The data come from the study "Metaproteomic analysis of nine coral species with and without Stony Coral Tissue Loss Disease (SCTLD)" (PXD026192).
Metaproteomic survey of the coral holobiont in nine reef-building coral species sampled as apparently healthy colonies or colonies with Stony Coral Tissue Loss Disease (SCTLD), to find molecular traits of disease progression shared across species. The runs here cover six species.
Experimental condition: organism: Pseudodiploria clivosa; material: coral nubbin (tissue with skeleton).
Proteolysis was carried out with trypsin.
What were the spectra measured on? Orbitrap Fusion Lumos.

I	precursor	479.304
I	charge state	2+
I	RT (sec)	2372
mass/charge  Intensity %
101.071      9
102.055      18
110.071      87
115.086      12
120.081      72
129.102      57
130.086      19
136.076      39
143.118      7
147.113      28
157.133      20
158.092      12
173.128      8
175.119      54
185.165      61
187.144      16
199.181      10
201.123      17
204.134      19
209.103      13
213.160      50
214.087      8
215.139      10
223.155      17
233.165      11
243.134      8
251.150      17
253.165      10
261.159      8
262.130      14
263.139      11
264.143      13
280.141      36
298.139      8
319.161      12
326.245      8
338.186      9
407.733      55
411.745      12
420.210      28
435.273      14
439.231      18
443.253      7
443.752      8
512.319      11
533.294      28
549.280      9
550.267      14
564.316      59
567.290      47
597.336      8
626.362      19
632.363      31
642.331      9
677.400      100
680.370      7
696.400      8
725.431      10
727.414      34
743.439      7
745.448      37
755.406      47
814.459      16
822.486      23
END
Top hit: VLLVITDGK
Posterior probability: 0.40
Runners-up: VILVLTDGK (prob. 0.40); LVILVTDGK (prob. 0.20)
Precursor neutral mass: 956.593 Da
Interpreted peaks for the first candidate:
| m/z | ion |
|---|---|
| 147.113 | y1 |
| 204.134 | y2 |
| 319.161 | y3 |
| 420.210 | y4 |
| 533.294 | y5 |
| 632.363 | y6 |
| 745.448 | y7 |
| 213.160 | b2 |
| 326.245 | b3 |
| 129.102 | y1-H2O |
| 130.086 | y1-NH3 |
| 185.165 | a2 |